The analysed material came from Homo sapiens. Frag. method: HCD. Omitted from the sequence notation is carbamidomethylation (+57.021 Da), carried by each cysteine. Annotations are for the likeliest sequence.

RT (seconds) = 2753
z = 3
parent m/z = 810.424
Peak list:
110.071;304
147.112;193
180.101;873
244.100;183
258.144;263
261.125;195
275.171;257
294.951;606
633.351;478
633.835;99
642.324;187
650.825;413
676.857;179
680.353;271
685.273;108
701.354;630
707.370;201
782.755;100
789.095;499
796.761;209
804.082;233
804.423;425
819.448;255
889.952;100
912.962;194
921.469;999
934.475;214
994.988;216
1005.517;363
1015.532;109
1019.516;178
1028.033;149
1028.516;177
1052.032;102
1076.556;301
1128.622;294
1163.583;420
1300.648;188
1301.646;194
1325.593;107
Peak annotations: 147.112 -> y1 +K | 275.171 -> y2 +Q | 633.351 -> y6 | 819.448 -> y8 +SV | 934.475 -> y9 +D | 1005.517 -> y10 +A | 1076.556 -> y11 +A | 1163.583 -> y12 +S | 1300.648 -> y13 +H | 650.825 -> y13^2+ | 707.370 -> y14^2+ +L | 921.469 -> y19^2+ | 633.835 -> b12^2+ | 1028.516 -> b21^2+ | 258.144 -> y2-NH3 | 642.324 -> y13-NH3^2+ | 912.962 -> y19-NH3^2+ | 889.952 -> b18-H2O^2+ | 1019.516 -> b21-H2O^2+ | 804.423 -> precursor-H2O^3+ | 110.071 -> H immonium | 1301.646 -> y13 isotope
Candidates: {"QSKIMGGNSILHSAADSVTSAVQK": "90%"}
Modified residues: none; Chemical formula: C101H173N31O36S; Monoisotopic mass: 2428.2380 Da; Source protein: Syntaxin-binding protein 6 (STXBP6, Q8NFX7); Residues: 145-168; Order not fixed by the main ion series: Q1-M5, G6-I10, S17-V18, T19-A21